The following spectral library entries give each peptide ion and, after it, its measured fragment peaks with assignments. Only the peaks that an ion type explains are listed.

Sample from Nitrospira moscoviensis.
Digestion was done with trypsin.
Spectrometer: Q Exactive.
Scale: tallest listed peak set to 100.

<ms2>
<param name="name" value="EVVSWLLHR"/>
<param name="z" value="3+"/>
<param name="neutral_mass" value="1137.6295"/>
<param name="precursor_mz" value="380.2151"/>
<mz_values>84.045 86.097 110.071 159.091 175.118 201.122 312.175 406.229 425.261 538.343 724.423 811.450</mz_values>
<intensity_values>25 75 12 54 78 40 38 12 67 100 18 13</intensity_values>
<ion>"imm(E-H2O)" "imm(L/I)" "imm(H)" "imm(W)" "y1" "a2" "y2" "y6²⁺" "y3" "y4" "y5" "y6"</ion>
</ms2>
P(correct): 0.99

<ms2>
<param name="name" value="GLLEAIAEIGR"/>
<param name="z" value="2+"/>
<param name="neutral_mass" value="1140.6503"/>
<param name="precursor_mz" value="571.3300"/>
<mz_values>84.045 86.097 102.055 143.117 157.133 171.112 175.118 185.127 201.087 215.138 232.139 243.132 284.195 314.168 345.224 474.262 545.302 658.385 729.418 858.466</mz_values>
<intensity_values>9 100 8 15 4 14 12 3 4 8 4 12 6 8 9 6 20 14 18 12</intensity_values>
<ion>"imm(E-H2O)" "imm(L/I)" "imm(E)" "a2" "internal-AI-CO" "b2" "y1" "internal-AI" "internal-EA" "internal-LE-CO" "y2" "internal-LE" "b3" "internal-LEA" "y3" "y4" "y5" "y6" "y7" "y8"</ion>
</ms2>
P(correct): 0.99

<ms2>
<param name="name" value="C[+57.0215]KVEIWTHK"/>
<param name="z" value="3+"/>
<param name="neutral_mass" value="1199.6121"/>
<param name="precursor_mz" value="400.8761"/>
<mz_values>84.045 84.081 86.097 102.055 110.071 129.102 130.085 133.043 147.112 159.091 266.160 272.104 284.171 289.131 385.215 388.200 425.191 499.230 517.242 571.295</mz_values>
<intensity_values>11 52 92 9 32 100 14 6 18 58 17 10 21 8 26 13 6 6 25 19</intensity_values>
<ion>"imm(E-H2O)" "imm(K-NH3)" "imm(L/I)" "imm(E)" "imm(H)" "y1-H2O" "y1-NH3" "a1" "y1" "imm(W)" "y2-H2O" "b2-NH3" "y2" "b2" "y3" "b3" "internal-WTH" "b4-H2O" "b4" "y4"</ion>
</ms2>
P(correct): 0.99

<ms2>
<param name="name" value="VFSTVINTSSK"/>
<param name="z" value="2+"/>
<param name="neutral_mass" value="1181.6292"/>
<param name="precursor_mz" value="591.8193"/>
<mz_values>84.081 86.097 120.080 129.102 147.112 213.157 216.097 219.148 247.142 270.143 288.154 321.176 417.209 422.222 519.244 536.264 649.349 748.412 849.459 936.500</mz_values>
<intensity_values>9 25 100 10 7 4 4 75 32 12 5 9 6 11 4 20 26 11 12 26</intensity_values>
<ion>"imm(K-NH3)" "imm(L/I)" "imm(F)" "y1-H2O" "y1" "internal-VI" "internal-NT" "a2" "b2" "internal-STV-H2O" "internal-STV" "y3" "b4-H2O" "y4" "y5-NH3" "y5" "y6" "y7" "y8" "y9"</ion>
</ms2>
P(correct): 0.99